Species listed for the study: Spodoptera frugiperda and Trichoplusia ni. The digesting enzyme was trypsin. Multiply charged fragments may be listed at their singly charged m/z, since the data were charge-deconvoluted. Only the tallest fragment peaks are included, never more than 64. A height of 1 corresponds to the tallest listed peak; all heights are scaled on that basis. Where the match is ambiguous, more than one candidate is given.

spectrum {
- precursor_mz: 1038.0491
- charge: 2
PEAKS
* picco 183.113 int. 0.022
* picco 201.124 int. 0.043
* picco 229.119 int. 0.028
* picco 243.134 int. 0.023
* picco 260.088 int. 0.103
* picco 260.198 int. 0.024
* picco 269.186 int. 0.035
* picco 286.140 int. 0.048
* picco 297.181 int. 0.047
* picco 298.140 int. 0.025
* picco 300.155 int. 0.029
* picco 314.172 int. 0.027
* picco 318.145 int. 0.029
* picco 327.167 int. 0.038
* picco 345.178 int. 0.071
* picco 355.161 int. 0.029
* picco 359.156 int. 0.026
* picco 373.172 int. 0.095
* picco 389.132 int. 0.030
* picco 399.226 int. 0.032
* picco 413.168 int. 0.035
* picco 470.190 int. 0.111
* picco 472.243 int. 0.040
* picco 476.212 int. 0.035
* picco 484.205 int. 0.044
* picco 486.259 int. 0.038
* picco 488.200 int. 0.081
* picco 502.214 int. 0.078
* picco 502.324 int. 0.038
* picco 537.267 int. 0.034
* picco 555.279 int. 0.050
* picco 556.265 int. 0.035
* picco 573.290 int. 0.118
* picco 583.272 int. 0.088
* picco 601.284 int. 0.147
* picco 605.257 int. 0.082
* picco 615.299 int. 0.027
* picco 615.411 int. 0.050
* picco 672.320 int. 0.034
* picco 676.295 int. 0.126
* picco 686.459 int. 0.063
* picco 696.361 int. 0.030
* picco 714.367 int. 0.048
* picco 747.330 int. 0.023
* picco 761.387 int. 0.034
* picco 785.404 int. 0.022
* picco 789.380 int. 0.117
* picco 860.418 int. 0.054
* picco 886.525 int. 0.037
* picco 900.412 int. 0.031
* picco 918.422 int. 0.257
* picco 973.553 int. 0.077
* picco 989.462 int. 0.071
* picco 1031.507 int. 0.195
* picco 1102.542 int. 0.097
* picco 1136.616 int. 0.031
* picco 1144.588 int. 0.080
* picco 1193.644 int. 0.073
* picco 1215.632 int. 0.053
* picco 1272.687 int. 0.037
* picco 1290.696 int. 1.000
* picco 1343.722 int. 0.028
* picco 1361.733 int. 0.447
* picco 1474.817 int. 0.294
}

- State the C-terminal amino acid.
  K, lysine.

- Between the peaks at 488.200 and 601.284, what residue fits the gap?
  A residue mass of 113.084, that of leucine or isoleucine (L/I), matches the observed gap of 113.084.

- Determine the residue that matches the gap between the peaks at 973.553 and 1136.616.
  The residue mass of tyrosine (Y) is 163.063, which matches the gap of 163.063.

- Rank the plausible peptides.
  - EVSDGIIAPGYSAEALEILK	99%

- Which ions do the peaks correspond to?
  201.124 (a2); 229.119 (b2); 243.134 (internal-LE); 260.088 (internal-SDG); 260.198 (y2); 286.140 (internal-DGI); 298.140 (b3-H2O); 314.172 (internal-EAL); 318.145 (internal-PGY); 359.156 (internal-VSDG); 373.172 (internal-SDGI); 399.226 (internal-DGII); 413.168 (b4-H2O); 470.190 (b5-H2O); 476.212 (internal-PGYSA); 488.200 (b5); 502.324 (y4); 573.290 (a6); 583.272 (b6-H2O); 601.284 (b6); 605.257 (internal-PGYSAE); 615.411 (y5); 696.361 (b7-H2O); 714.367 (b7); 785.404 (b8); 886.525 (y8); 973.553 (y9); 1102.542 (b11); 1136.616 (y10); 1193.644 (y11); 1272.687 (y12-H2O); 1290.696 (y12); 1343.722 (y13-H2O); 1361.733 (y13); 1474.817 (y14)

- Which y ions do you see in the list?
  y2, y4, y5, y8, y9, y10, y11, y12, y13 and y14.

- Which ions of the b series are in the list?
  b2, b5, b6, b7, b8 and b11.

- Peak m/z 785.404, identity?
  The identity of the m/z 785.404 peak is b8: the first 8 residues (EVSDGIIA), charge 1+.